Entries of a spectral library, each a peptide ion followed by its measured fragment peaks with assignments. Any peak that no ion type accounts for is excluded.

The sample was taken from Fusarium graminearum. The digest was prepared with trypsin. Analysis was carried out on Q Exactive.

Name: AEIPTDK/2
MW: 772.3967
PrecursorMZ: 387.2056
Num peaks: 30
70.0661 21 imm. P
74.0608 4 imm. T
84.0453 7 imm. E-H2O
84.0816 10 imm. K-NH3
86.0973 100 imm. L/I
102.0556 19 imm. E
129.1027 15 y1-H2O
130.0869 5 y1-NH3
147.1132 15 y1
171.1131 5 internal PT-CO
173.0926 70 a2
183.0768 6 b2-H2O
183.1497 3 internal IP-CO
199.1087 6 internal PT
201.0876 83 b2
211.1449 3 internal IP
230.6244 9 y4++
244.1305 4 y2-H2O
262.1404 27 y2
287.1665 2 y5++
296.1247 6 internal PTD-H2O
314.1356 13 internal PTD
314.1696 2 b3
345.1768 5 y3-H2O
363.1885 15 y3
427.2196 2 internal IPTD
442.2307 16 y4-H2O
460.2418 73 y4
555.3165 2 y5-H2O
573.3259 16 y5
Estimated confidence: 99%

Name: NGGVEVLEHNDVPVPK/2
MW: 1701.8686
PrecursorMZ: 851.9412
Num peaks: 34
129.1028 15 y1-H2O
130.0867 3 y1-NH3
147.1131 10 y1
169.1336 3 internal VP-CO
172.0721 11 b2
197.1290 3 internal VP
212.0666 3 b3-NH3
226.1552 16 y2-H2O
229.0938 26 b3
244.1662 100 y2
300.1658 3 a4
328.1608 11 b4
439.1938 4 b5-H2O
440.1796 6 b5-NH3
440.2873 22 y4
457.2047 8 b5
466.2050 4 internal HNDV
539.3541 12 y5
556.2747 4 b6
582.7673 4 b11++
680.8301 3 b13++
768.4326 5 y7
905.4880 12 y8
935.4603 7 b9
1034.5281 11 y9
1049.5105 4 b10
1164.5203 21 b11
1235.5974 5 a12
1263.6008 31 b12
1360.6533 4 b13
1375.7142 9 y12
1431.7229 6 a14
1442.7008 5 b14-NH3
1459.7222 22 b14
Estimated confidence: 99%

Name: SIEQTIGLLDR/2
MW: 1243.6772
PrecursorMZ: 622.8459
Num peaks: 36
86.0972 17 imm. L/I
101.0716 2 imm. Q
102.0557 6 imm. E
158.0928 2 y1-NH3
173.1290 100 a2
175.1194 23 y1
187.1447 3 internal TI-CO
201.1240 32 b2
215.1393 2 internal TI
240.0984 14 internal EQ-H2O
243.1344 3 internal IE
258.1090 8 internal EQ
273.1201 3 y2-NH3
290.1458 6 y2
312.1559 2 b3-H2O
330.1660 5 b3
341.1463 11 internal EQT-H2O
359.1571 3 internal EQT
386.2029 2 y3-NH3
403.2309 11 y3
449.2641 3 y8-H2O++
458.2257 1 b4
516.3166 8 y4
541.2654 3 b5-H2O
556.3115 2 y5-NH3
559.2727 2 b5
573.3373 71 y5
686.4227 29 y6
769.4562 2 y7-H2O
787.4689 44 y7
897.5129 5 y8-H2O
898.5072 7 y8-NH3
915.5289 23 y8
1026.5603 6 y9-H2O
1027.5493 4 y9-NH3
1044.5720 36 y9
Estimated confidence: 99%